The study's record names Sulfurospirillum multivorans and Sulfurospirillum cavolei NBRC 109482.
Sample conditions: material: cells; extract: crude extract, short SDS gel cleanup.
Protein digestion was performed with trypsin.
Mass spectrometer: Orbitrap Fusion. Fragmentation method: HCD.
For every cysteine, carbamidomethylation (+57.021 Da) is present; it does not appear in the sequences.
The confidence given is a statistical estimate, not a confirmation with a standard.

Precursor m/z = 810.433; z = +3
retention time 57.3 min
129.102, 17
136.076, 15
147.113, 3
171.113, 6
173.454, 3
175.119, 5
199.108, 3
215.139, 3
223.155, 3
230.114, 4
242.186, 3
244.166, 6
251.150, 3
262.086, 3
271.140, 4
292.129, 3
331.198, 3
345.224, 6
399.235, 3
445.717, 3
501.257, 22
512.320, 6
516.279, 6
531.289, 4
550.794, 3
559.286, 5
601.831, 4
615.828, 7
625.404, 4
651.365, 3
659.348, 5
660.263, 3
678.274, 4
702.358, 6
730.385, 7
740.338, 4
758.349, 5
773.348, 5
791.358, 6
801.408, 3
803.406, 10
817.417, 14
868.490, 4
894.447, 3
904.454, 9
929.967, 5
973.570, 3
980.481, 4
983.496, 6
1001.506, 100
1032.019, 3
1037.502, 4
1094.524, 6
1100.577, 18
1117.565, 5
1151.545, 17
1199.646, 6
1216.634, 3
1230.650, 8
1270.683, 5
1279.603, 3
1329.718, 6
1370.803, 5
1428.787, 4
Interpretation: IKNGVIENYQAVVPTTWNASPK - 0.99
Mods: none
Formula: C110H173N29O33
Explained intensity: 64%
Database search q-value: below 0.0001
Order taken from the database: I1-K2, N3-V5, E7-N8, Y9-Q10, N18-A19
Fragment assignments:
ion	m/z
y1-H2O	129.10
Y immonium	136.08
y1	147.11
internal-AV	171.11
internal-PT	199.11
b2	242.19
y2	244.17
internal-NGV	271.14
internal-YQ	292.13
y3	331.20
internal-KNGV	399.24
y9++	501.26
b5	512.32
y5	516.28
y10++	550.79
b11++	615.83
b6	625.40
y6	702.36
y7	803.41
b8	868.49
y8	904.45
y9-H2O	983.50
y9	1001.51
y10	1100.58
y11	1199.65
b11	1230.65
y12	1270.68
b12	1329.72
b13	1428.79
Probably mixed in: QEASFDIVASTQGGGYSAQADAVR [z=3] - y1 175.12, y3 345.22, y5 531.29, y6 659.35, b6 678.27, y7 730.39, b7 791.36, y8 817.42, y9 980.48, y10 1037.50, y11 1094.52, y12 1151.55, y13 1279.60